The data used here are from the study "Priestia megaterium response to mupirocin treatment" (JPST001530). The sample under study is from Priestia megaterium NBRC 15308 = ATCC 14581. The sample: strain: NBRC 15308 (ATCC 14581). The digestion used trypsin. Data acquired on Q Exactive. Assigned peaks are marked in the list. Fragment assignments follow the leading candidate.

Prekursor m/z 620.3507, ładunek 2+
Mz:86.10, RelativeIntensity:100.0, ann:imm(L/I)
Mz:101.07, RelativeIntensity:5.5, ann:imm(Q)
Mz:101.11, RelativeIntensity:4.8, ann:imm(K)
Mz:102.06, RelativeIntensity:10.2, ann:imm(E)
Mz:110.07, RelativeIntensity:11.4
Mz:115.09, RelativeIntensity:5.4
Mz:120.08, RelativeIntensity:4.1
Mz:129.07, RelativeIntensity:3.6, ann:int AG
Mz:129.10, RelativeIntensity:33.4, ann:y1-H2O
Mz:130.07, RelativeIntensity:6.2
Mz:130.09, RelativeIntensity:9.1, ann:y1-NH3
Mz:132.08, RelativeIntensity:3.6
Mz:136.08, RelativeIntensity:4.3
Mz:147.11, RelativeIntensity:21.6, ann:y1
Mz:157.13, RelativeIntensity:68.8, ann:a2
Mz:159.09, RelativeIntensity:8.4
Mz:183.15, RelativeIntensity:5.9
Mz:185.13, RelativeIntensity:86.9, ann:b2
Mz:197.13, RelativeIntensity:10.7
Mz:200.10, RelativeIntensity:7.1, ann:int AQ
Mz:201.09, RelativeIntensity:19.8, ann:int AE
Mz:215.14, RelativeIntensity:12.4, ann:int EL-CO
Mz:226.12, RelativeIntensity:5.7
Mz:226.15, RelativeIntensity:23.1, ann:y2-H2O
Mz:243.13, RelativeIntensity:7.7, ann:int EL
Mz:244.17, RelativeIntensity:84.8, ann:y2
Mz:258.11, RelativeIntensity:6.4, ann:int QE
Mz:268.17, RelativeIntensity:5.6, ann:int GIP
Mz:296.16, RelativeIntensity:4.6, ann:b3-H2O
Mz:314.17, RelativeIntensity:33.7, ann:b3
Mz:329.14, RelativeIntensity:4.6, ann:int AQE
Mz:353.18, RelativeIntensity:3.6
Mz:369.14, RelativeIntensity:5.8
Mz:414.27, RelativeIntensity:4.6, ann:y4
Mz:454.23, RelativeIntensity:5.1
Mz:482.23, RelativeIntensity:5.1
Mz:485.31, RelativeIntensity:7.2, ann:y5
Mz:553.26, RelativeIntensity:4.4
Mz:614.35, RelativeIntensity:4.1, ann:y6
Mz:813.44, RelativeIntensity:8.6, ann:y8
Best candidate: LAELAQEAGIPK (0.99)
PTMs: none
Calculated monoisotopic mass: 1238.6871 Da
Share of listed intensity explained: 87%
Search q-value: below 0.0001
Organism: Priestia megaterium
Neutral mass: 1238.687 Da
Stretches of unproven order: L1-A2, A5-Q6, G9-I10